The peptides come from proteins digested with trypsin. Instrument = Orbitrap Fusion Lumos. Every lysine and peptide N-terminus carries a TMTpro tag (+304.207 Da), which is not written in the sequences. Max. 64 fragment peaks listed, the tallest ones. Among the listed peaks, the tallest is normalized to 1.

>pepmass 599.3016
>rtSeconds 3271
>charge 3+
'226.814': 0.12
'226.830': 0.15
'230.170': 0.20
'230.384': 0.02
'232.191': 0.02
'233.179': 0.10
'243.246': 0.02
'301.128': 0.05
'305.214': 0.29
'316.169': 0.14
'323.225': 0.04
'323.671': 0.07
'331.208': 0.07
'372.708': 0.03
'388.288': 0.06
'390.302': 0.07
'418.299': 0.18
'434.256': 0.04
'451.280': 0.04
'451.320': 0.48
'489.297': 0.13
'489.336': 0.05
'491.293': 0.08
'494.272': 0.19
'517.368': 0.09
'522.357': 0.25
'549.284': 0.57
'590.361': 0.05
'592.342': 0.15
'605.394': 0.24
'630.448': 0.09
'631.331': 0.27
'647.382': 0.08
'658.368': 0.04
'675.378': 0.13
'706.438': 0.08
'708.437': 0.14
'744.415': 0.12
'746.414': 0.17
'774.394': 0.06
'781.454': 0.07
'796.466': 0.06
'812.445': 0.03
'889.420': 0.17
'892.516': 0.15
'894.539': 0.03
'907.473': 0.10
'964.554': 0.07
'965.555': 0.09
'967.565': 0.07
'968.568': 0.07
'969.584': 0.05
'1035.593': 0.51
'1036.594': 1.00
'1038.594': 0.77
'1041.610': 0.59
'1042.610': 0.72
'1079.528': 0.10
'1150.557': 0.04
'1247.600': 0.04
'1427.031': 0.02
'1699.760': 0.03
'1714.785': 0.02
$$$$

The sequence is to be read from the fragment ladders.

At charge 3+, a precursor m/z of 599.3016 gives a neutral mass of 1794.883 Da.

y series (read from the C-terminus; start 19.018, water plus a proton):
y? 331.208: +312.190 = maybe R + R
y? 494.272: +163.064 = Y
y? 631.331: +137.059 = H
y? 744.415: +113.084 = L/I
y? 907.473: +163.058 = Y
y? 1079.528: +172.055 = a gap, perhaps D + G
y? 1150.557: +71.029 = A
MH+ minus the last y ion: 645.33 = an unassigned stretch

Reading the b ions from the N-terminus, with a proton (1.007) as the start:
b1 434.256: +433.249 = E with the terminal +304.21
b2 549.284: +115.028 = D
b? 774.394: +225.110 = a gap, perhaps P + Q
b? 889.420: +115.026 = maybe D

Across the two ladders, b 549.284 to the complement of y 1150.557: 97.06 = P
Across the two ladders, b 774.394 to the complement of y 1079.528: 57.02 = G

Result: EDPAG[115.026 Da]YLHY[312.190 Da], incomplete where a mass is shown. L = Leu or Ile.

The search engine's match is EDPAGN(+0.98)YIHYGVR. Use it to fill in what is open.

115.026 Da is N(+0.98), whose residues add up to 115.027.
312.190 Da is GVR, whose residues add up to 312.191.
Peptide mass: 1794.886 Da (calculated).

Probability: 0.99
Ions assigned: 305.214 (cleaved tag), 316.169 (y5 2+), 331.208 (y3), 372.708 (y6 2+), 434.256 (b1), 494.272 (y4), 549.284 (b2), 631.331 (y5), 744.415 (y6), 774.394 (b5), 889.420 (b6), 907.473 (y7), 1079.528 (y9), 1150.557 (y10)